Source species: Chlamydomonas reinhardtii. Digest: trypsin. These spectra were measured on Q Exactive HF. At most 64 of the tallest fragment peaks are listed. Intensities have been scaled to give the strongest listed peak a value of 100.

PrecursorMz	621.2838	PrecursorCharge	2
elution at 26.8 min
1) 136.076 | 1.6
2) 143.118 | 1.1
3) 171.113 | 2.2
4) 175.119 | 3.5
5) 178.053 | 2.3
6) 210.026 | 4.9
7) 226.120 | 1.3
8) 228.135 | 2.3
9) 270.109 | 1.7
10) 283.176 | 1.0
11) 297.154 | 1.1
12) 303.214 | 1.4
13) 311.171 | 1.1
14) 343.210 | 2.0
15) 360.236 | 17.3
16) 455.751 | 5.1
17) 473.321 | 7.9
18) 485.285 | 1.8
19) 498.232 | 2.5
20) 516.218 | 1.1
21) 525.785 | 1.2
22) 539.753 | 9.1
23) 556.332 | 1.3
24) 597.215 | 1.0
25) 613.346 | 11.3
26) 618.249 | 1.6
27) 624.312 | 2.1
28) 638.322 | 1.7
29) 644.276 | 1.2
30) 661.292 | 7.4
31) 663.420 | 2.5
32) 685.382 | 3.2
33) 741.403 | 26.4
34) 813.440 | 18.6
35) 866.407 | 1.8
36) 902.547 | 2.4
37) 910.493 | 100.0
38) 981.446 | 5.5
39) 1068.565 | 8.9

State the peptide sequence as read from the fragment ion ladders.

With a charge of 2+, the precursor at m/z 621.2838 amounts to 1240.553 Da as a neutral molecule.

Starting from water plus a proton (19.018), the y series reads from the C-terminus:
y1 175.119: +156.101 = R
y2 303.214: +128.095 = K
y3 360.236: +57.022 = G
y4 473.321: +113.085 = L/I
y5 624.312: +150.991 = C(+47.98)
y7 866.407: +242.095 = a gap consistent with N + Q
y8 981.446: +115.039 = D
Subtracting the last y ion from MH+: 260.11 = a gap consistent with L/I + M(+15.99), or P + Y

These steps get as far as {260.11}D{242.095}C[+47.9847]LGKR, leaving the gaps open. Read L as L or I.

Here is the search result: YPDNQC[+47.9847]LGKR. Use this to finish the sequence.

- YP: calculated 260.116, observed 260.11
- NQ: calculated 242.102, observed 242.095
The peptide's calculated mass is 1240.551 Da.

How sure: 0.90
Labelled peaks: y1 175.119 | y2 303.214 | y3 360.236 | y4 473.321 | y5 624.312 | y7 866.407 | y8 981.446 | y9²⁺ 539.753 | b5 618.249 | y3-NH3 343.210 | imm Y 136.076